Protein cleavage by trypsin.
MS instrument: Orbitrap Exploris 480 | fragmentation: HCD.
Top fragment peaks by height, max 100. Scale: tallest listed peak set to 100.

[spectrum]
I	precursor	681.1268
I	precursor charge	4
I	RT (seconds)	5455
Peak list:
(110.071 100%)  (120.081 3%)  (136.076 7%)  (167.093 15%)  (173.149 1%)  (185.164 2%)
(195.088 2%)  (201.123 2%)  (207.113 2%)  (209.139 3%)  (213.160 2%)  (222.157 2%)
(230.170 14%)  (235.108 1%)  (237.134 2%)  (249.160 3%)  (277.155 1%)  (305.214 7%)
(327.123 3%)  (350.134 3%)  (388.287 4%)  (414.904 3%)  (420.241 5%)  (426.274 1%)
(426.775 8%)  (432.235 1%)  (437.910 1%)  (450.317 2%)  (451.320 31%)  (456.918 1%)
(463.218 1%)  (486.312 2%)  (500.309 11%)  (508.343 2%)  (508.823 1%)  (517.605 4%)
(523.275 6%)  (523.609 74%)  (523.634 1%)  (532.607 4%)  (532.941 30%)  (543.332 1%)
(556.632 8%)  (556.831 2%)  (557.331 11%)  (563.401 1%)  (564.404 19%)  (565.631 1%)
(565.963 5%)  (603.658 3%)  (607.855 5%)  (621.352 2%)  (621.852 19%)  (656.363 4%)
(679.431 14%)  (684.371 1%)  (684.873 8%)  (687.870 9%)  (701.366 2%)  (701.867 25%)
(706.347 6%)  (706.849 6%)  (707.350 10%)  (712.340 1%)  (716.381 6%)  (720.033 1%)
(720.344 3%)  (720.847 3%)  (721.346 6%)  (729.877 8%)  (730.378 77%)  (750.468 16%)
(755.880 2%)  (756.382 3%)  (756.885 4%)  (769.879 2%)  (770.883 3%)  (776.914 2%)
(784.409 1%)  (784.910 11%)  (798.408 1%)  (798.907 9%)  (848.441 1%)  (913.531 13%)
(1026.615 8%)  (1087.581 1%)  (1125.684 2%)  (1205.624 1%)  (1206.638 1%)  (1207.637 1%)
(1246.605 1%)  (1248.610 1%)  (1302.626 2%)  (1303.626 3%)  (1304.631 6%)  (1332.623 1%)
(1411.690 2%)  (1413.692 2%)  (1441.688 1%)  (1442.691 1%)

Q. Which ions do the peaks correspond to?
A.
m/z 451.320: y1
m/z 564.404: y2
m/z 679.431: y3
m/z 750.468: y4
m/z 913.531: y5
m/z 1026.615: y6
m/z 1125.684: y7
m/z 420.241: b1
m/z 426.775: b2 2+
m/z 500.309: b3 2+
m/z 557.331: b4 2+
m/z 621.852: b5 2+
m/z 701.867: b6 2+
m/z 730.378: b7 2+
m/z 798.907: b8 2+
m/z 532.941: b8 3+
m/z 848.441: b9 2+
m/z 565.963: b9 3+
m/z 603.658: b10 3+
m/z 720.033: b13 3+
m/z 167.093: GH-CO internal
m/z 185.164: VL-CO internal
m/z 195.088: GH internal
m/z 207.113: YA-CO internal
m/z 209.139: HV-CO internal
m/z 213.160: VL internal
m/z 235.108: YA internal
m/z 237.134: HV internal
m/z 249.160: LY-CO internal
m/z 277.155: LY internal
m/z 350.134: YAD internal
m/z 463.218: LYAD internal
m/z 110.071: Imm-H
m/z 120.081: Imm-F
m/z 136.076: Imm-Y
m/z 305.214: whole tag

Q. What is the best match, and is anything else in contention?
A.
* [TMTpro]-DK[TMTpro]FNEC[Carbamidomethyl]GHVLYADIK[TMTpro] (prob. 99%)

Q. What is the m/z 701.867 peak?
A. For m/z 701.867, the assignment is b6 2+: the first 6 residues (DKFNEC), charge 2+.

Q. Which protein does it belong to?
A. Heterogeneous nuclear ribonucleoprotein M (HNRNPM, P52272), residues 671 to 685.